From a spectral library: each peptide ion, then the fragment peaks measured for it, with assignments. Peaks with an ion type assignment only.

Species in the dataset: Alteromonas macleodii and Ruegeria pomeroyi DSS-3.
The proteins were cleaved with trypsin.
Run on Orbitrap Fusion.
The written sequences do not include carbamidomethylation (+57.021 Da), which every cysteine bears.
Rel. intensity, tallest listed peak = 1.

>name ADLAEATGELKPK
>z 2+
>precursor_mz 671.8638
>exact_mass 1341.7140
mass	RA	annotation
159.08	0.12	a2
187.07	0.30	b2
226.15	0.15	y2-18
244.17	0.64	y2
272.12	0.13	internal-AEA
272.16	0.14	a3
288.12	0.24	internal-TGE
300.16	1.00	b3
327.20	0.46	y6-18(2+)
359.16	0.11	internal-EATG
371.19	0.20	b4
372.26	0.23	y3
401.20	0.24	internal-TGEL
500.23	0.14	b5
654.31	0.17	b7-18
772.46	0.42	y7
843.49	0.53	y8
972.54	0.54	y9
1043.57	0.42	y10
END
Posterior probability: 0.99

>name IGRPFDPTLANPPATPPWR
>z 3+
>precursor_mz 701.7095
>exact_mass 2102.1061
mass	RA	annotation
169.10	0.08	internal-PA
171.11	0.09	b2
175.12	0.24	y1
181.10	0.08	internal-PT-18
186.09	0.08	internal-AN
199.11	0.07	internal-PT
270.15	0.07	internal-PAT
278.15	0.11	y4(2+)
327.21	0.10	b3
360.16	0.07	internal-PFD
403.72	0.08	y7-18(2+)
412.72	0.17	y7(2+)
433.73	0.17	b8-18(2+)
442.74	0.10	b8(2+)
458.25	0.08	y3
461.25	0.84	y8(2+)
490.27	0.10	b9-18(2+)
499.28	0.11	b9(2+)
534.79	0.09	b10(2+)
538.28	0.11	y4-17
555.30	0.48	y4
656.35	0.13	y5
686.36	0.82	b6
727.39	0.17	y6
824.44	1.00	y7
866.45	0.23	b8-18
884.46	0.31	b8
904.47	0.07	y8-17
921.49	0.86	y8
997.55	0.13	b9
1035.53	0.17	y9
1040.58	0.08	a10
1068.58	0.24	b10
1106.58	0.08	y10
1154.63	0.13	a11
1182.62	0.39	b11
END
Posterior probability: 0.99

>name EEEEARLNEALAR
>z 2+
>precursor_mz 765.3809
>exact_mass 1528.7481
mass	RA	annotation
158.09	0.24	y1-17
175.12	1.00	y1
229.13	0.23	y2-17
231.10	0.08	a2
241.08	0.19	b2-18
259.09	0.09	b2
430.28	0.29	y4
507.30	0.49	y9(2+)
571.82	0.09	y10(2+)
636.34	0.27	y11(2+)
673.36	0.22	y6
700.86	0.20	y12(2+)
756.38	0.76	precursor-18(2+)
786.44	0.10	y7
1100.48	0.17	b9
1171.53	0.08	b10
1355.65	0.21	b12
END
Posterior probability: 0.99

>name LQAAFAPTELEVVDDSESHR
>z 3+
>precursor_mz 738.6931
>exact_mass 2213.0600
mass	RA	annotation
171.11	0.11	internal-PT-28
175.12	0.50	y1
181.10	0.12	internal-PT-18
199.11	0.11	internal-PT
200.10	0.15	internal-QA
219.11	0.12	internal-AF
225.12	0.34	b2-17
242.15	1.00	b2
243.13	0.13	internal-EL
290.15	0.49	internal-AAF
310.14	0.21	internal-PTE-18
313.19	0.47	b3
328.15	0.26	internal-PTE
399.21	0.16	y3
441.23	0.16	internal-PTEL
528.25	0.11	y4
570.28	0.26	internal-PTELE
615.28	0.40	y5
669.34	0.13	internal-PTELEV
730.31	0.32	y6
806.87	0.43	y14(2+)
842.39	0.18	y15(2+)
845.34	0.60	y7
944.40	0.77	y8
1043.47	0.55	y9
1172.51	0.47	y10
1285.60	0.31	y11
1414.65	0.14	y12
1612.74	0.50	y14
END
Posterior probability: 0.99

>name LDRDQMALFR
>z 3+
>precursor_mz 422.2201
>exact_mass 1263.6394
mass	RA	annotation
158.09	0.20	y1-17
175.12	1.00	y1
201.12	0.13	a2
305.16	0.21	y2-17
322.19	0.42	y2
435.27	0.51	y3
500.24	0.20	b4
506.31	0.67	y4
518.77	0.14	y8(2+)
576.28	0.25	y9(2+)
600.31	0.14	a5
628.30	0.36	b5
637.35	0.12	y5
END
Posterior probability: 0.99